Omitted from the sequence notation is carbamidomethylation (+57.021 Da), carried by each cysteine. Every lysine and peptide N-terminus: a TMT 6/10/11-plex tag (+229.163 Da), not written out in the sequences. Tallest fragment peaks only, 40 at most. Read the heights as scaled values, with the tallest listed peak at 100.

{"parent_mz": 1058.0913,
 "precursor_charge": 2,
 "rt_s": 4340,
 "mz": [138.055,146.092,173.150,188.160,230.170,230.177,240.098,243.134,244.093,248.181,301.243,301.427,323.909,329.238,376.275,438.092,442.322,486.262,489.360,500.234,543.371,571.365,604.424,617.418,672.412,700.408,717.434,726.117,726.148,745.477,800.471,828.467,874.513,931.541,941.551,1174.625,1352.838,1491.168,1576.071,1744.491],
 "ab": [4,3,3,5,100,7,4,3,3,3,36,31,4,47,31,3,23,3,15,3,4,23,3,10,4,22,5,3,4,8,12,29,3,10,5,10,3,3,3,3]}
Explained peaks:
230.17	whole tag
243.13	LE internal
244.09	NE internal
301.24	a1
329.24	b1
376.28	y1
442.32	b2
489.36	y2
500.23	LEEQ internal
543.37	a3
571.37	b3
617.42	y3
672.41	a4
700.41	b4
745.48	y4
800.47	a5
828.47	b5
874.51	y5
931.54	y6
941.55	b6
1174.63	y8
Best hit: VLEEQINEGEQQLK, probability 99%
Calculated monoisotopic mass: 2114.1625 Da
Precursor error: +2.6 ppm
Neutral mass: 2114.168 Da

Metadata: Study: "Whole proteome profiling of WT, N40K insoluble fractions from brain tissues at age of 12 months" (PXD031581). Species of origin: Mus musculus. Conditions of this sample: run type: fraction series; material: hippocampus; time: 12 months of age; extract: RIPA-insoluble fraction (8 M urea, 2% SDS); tmt mix: wild type and N40K transgenic; fraction: 29. The digest was prepared with trypsin. Measured on Q Exactive HF (HCD).